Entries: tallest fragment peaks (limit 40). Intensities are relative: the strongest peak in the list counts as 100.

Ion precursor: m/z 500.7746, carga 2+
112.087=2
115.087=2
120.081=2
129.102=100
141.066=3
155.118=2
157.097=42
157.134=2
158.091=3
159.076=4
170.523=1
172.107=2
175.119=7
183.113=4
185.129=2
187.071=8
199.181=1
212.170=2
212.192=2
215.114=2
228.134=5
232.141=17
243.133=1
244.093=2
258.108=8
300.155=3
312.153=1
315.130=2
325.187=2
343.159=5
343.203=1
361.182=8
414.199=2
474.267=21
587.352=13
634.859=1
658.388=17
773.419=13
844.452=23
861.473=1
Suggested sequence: GVADAILEGR [99%]
PTMs: none
Chemical formula: C42H73N13O15
Theoretical neutral mass: 999.5349 Da
Cleavages seen: 8 of 9
From protein: Small ribosomal subunit protein uS2 (rpsB, Q0KA16)
Organism: Cupriavidus necator
Precursor neutral mass: 999.535 Da
Residues the ladder does not order: G1-V2
Annotation:
112.09,R-NH3 immonium
129.10,a2
157.10,b2
157.13,internal AI-CO
158.09,y1-NH3
159.08,internal AD-CO
175.12,y1
185.13,internal AI
187.07,internal AD
215.11,y2-NH3
228.13,b3
232.14,y2
243.13,internal LE
258.11,internal ADA
300.16,internal DAI
343.16,b4
361.18,y3
414.20,b5
474.27,y4
587.35,y5
658.39,y6
773.42,y7
844.45,y8

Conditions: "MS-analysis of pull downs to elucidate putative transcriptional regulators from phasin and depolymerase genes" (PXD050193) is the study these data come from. The sample was sourced from Cupriavidus necator H16. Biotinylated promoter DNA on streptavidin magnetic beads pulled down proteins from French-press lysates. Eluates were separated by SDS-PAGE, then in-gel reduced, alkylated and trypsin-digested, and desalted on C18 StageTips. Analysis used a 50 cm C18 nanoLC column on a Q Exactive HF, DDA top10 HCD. Conditions of this sample: strain: Re2058/pCB113 (derived from H16); material: promoter pull-down eluate from crude protein extract; medium: mineral salts medium with canola oil and urea; treatment: promoter DNA pull-down. Protein digestion was performed with trypsin. The experiment used Q Exactive HF as its mass spectrometer. Multiply charged fragments may be listed at their singly charged m/z, since the data were charge-deconvoluted.